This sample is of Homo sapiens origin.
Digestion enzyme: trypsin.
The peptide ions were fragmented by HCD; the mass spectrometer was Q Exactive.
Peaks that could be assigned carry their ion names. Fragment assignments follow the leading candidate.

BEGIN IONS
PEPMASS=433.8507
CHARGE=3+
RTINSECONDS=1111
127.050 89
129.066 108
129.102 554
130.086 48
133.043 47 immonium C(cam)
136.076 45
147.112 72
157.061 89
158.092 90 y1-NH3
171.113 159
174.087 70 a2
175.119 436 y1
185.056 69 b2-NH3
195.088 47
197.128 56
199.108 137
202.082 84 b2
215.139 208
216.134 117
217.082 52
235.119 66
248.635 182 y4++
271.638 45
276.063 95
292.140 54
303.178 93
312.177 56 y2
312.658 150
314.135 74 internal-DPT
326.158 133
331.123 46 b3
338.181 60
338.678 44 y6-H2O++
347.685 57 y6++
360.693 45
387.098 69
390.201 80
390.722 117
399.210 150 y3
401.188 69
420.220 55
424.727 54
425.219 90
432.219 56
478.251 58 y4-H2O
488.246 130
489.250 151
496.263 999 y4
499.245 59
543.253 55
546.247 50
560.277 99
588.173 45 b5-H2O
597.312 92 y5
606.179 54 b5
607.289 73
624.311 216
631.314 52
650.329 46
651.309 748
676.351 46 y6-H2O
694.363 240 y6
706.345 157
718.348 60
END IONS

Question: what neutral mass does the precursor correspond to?
Neutral mass: 1298.530 Da; formula: (m/z − 1.00728) × 3.

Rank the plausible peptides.
* NSEC[+57.0215]DPTPSHR | 0.99